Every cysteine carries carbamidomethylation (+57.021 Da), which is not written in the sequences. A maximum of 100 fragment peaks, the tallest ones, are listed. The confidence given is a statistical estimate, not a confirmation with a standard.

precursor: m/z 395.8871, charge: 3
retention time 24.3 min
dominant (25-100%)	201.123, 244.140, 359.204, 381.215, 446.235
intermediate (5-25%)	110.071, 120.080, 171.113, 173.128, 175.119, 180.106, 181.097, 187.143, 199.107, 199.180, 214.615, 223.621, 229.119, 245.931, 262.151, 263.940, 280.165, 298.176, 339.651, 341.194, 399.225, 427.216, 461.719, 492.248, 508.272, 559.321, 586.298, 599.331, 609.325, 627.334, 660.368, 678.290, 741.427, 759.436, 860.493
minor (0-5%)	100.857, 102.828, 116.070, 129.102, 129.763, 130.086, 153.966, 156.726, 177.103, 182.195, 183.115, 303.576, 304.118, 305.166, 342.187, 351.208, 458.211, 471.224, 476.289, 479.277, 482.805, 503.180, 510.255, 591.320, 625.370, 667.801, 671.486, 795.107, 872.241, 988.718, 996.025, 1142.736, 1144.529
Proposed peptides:
1) VEPTVTISPSR 99%
PTMs: none
Chemical formula: C51H88N14O18
Error: -0.5 ppm
Bond coverage: 9 of 10
Identified fragments: 175.12 (y1) | 262.15 (y2) | 359.20 (y3) | 180.11 (y3²⁺) | 446.24 (y4) | 223.62 (y4²⁺) | 559.32 (y5) | 280.17 (y5²⁺) | 660.37 (y6) | 759.44 (y7) | 860.49 (y8) | 479.28 (y9²⁺) | 229.12 (b2) | 427.22 (b4) | 627.33 (b6) | 244.14 (y2-H2O) | 341.19 (y3-H2O) | 214.62 (y4-H2O²⁺) | 741.43 (y7-H2O) | 508.27 (b5-H2O) | 609.33 (b6-H2O) | 201.12 (a2) | 298.18 (a3) | 399.23 (a4) | 171.11 (internal-PT-CO) | 181.10 (internal-PT-H2O) | 199.11 (internal-PT)

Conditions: Experimental condition: run type: standard. The peptide ions were fragmented by HCD. Origin: chemical peptide synthesis.